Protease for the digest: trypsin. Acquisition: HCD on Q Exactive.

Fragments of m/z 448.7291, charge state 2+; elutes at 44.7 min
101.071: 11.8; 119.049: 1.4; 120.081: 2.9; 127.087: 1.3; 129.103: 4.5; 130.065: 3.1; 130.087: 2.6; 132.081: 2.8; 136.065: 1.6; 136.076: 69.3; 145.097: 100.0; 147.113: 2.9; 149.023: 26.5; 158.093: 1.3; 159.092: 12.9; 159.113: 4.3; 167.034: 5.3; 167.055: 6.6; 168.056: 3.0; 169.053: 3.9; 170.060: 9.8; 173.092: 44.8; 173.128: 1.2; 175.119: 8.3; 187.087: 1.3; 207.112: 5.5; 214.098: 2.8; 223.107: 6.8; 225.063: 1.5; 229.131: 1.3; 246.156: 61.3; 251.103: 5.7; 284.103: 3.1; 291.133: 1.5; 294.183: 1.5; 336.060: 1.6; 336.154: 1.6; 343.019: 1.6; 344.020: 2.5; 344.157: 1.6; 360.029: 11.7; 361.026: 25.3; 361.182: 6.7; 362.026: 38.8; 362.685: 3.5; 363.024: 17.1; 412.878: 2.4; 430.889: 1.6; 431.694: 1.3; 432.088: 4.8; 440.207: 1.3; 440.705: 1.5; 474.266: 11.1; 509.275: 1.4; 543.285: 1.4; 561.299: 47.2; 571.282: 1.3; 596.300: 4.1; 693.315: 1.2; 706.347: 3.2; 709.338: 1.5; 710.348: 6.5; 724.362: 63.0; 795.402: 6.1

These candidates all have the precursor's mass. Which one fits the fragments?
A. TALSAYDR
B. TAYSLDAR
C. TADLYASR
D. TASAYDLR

Which one? B, TAYSLDAR.

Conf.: secure, 99%
Ions assigned:
145.097  a(2)
136.076  Y immonium
724.362  y(6)
246.156  y(2)
561.299  y(5)
173.092  b(2)
474.266  y(4)
175.119  y(1)
223.107  int(YS-CO)
361.182  y(3)
795.402  y(7)
251.103  int(YS)
362.685  y(6)^2
706.347  y(6)-H2O
344.157  y(3)-NH3
336.154  b(3)
543.285  y(5)-H2O
229.131  y(2)-NH3
158.093  y(1)-NH3